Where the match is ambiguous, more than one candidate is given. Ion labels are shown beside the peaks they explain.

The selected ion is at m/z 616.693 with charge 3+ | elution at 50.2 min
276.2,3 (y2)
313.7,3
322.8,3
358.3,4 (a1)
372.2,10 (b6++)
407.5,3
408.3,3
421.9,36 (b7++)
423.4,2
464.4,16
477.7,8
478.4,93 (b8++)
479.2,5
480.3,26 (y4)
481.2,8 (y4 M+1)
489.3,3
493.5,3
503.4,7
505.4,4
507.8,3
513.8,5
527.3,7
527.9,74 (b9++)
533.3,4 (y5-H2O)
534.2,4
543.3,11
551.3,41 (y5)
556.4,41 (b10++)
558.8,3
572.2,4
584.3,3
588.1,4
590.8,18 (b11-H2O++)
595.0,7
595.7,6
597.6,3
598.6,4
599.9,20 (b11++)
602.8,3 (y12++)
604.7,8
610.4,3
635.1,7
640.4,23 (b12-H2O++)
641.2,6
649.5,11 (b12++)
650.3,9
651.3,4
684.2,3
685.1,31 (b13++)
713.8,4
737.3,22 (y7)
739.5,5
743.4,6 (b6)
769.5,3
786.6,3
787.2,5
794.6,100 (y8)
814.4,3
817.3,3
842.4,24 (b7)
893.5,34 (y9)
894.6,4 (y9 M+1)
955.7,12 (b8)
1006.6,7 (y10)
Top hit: [TMT6plex]-RGGGSVVIVGSVAGFTR
Confidence: confident
Molecular formula: C78[13C]4H139N24[15N]O23
Theoretical neutral mass: 1847.0580 Da
Matched intensity: 78%
Cleavages seen: 10 of 16
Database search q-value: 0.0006
Protein match: Dehydrogenase/reductase SDR family member 4 (Dhrs4, Q99LB2)
Location: 160-176
Species: Mus musculus
Order taken from the database: R1-S5, G14-F15, T16-R17

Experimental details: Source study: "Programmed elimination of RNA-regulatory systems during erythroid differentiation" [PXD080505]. The study's record names Homo sapiens and Mus musculus. Recorded for this sample: material: sorted blood reticulocytes; method: TMT multiplexed, SPS-MS3 with FAIMS; fraction: BPRP fraction 12. Enzyme used for proteolysis: trypsin. Fragmentation: CID. Fragments were measured at unit resolution, so match them within 0.5 m/z.